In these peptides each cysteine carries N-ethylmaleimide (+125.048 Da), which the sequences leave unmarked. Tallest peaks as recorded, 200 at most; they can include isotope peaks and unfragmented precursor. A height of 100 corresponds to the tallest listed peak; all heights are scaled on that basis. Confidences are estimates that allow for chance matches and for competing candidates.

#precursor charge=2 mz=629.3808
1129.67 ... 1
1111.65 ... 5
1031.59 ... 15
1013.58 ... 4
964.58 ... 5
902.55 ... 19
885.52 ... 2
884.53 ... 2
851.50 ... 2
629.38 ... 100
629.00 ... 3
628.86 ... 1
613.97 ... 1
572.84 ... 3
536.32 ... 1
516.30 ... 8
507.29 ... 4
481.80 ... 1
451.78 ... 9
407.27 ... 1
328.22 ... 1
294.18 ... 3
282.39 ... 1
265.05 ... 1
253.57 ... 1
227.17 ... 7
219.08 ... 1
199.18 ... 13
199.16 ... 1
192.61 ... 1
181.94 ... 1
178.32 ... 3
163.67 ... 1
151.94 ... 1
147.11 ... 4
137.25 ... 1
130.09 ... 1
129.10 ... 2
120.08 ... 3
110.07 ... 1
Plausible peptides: {"LIEPLRELFK": "firm"}
Modifications: none | Formula: C60H100N14O15 | Precursor error: -1.8 ppm | Matched intensity: 91% | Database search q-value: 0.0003 | Neutral mass: 1256.747 Da | Order not shown by the fragments: P4-E7
Fragment assignments:
629.38  parent(2+)
902.55  y7
1031.59  y8
199.18  a2
451.78  y7(2+)
516.30  y8(2+)
227.17  b2
1111.65  b9
964.58  b8
147.11  y1
1013.58  y8-H2O
507.29  y8-H2O(2+)
572.84  y9(2+)
120.08  imm. F
294.18  y2
129.10  y1-H2O
851.50  b7
885.52  y7-NH3
884.53  y7-H2O
130.09  y1-NH3
328.22  a3
407.27  y3

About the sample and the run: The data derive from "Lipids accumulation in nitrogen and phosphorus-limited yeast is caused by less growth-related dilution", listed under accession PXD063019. The study's record names Yarrowia lipolytica and Rhodotorula toruloides. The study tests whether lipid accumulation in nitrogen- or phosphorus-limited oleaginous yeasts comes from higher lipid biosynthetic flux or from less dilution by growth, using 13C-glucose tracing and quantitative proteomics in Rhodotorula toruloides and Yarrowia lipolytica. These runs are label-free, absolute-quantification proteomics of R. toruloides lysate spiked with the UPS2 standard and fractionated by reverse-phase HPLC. Experimental condition: strain: IFO0880; material: cells; method: label-free data-dependent acquisition, Orbitrap Fusion Lumos. Proteins were subjected to digestion with trypsin. Fragmentation technique: HCD.